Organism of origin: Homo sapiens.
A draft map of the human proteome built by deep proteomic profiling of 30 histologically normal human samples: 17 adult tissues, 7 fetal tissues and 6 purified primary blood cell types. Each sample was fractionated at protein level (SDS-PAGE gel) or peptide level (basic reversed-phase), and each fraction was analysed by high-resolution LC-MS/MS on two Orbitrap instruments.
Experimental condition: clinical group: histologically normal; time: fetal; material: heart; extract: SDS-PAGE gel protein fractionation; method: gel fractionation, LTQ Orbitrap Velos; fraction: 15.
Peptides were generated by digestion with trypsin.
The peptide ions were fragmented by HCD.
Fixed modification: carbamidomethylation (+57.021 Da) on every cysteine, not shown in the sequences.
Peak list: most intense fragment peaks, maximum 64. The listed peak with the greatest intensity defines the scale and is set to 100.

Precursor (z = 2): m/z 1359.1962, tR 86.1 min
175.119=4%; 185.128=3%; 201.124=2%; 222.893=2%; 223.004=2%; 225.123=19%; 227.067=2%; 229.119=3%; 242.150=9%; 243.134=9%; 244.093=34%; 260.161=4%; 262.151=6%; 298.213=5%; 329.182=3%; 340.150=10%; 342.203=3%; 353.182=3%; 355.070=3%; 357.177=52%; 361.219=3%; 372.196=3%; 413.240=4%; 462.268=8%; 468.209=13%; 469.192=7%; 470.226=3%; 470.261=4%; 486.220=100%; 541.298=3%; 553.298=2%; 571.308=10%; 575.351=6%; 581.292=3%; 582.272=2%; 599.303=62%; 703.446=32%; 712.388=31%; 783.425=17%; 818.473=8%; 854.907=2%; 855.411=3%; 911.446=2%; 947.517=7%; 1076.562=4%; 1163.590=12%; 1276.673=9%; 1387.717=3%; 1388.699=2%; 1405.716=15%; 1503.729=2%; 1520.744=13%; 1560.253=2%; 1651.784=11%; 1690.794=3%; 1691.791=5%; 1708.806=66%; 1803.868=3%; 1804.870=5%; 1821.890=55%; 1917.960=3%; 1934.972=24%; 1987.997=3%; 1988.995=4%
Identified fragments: 175.119 y1+ +R, 262.151 y2+ +S, 361.219 y3+ +V, 462.268 y4+ +T, 575.351 y5+ +L, 703.446 y6+ +K, 818.473 y7+ +D, 947.517 y8+ +E, 1076.562 y9+ +E, 1163.590 y10+ +S, 1276.673 y11+ +L, 1405.716 y12+ +E, 1520.744 y13+ +D, 1651.784 y14+ +M, 1708.806 y15+ +G, 854.907 y15++, 1821.890 y16+ +L, 911.446 y16++, 1934.972 y17+ +I, 243.134 b2+ +[Acetyl]-SL, 486.220 b4+ +QD, 599.303 b5+ +I, 712.388 b6+ +I, 783.425 b7+ +A, 1387.717 y12-H2O+, 1388.699 y12-NH3+, 1503.729 y13-NH3+, 1690.794 y15-H2O+, 1691.791 y15-NH3+, 1803.868 y16-H2O+, 1804.870 y16-NH3+, 1917.960 y17-NH3+, 1987.997 y18-H2O+, 1988.995 y18-NH3+, 225.123 b2-H2O+, 353.182 b3-H2O+, 468.209 b4-H2O+, 469.192 b4-NH3+, 581.292 b5-H2O+, 582.272 b5-NH3+, 571.308 a5+, 185.128 int(IA), 201.124 int(LS), 229.119 int(DI), 242.150 int(LQ), 244.093 int(QD), 298.213 int(IIA), 342.203 int(DII), 357.177 int(LQD), 413.240 int(DIIA), 470.261 int(LQDI), 855.411 y15++ isotope
Candidates: {"[Acetyl]-SLQDIIAILGMDELSEEDKLTVSR": 0.99}
Formula: C116H197N29O43S; Calculated mass: 2716.3841 Da; Share of listed intensity explained: 95%; Bonds covered: 21 of 23; Source protein: ATP synthase F(1) complex subunit beta, mitochondrial (ATP5F1B, P06576); Taxon: Homo sapiens; Stretches of unproven order: S1-L2, Q3-D4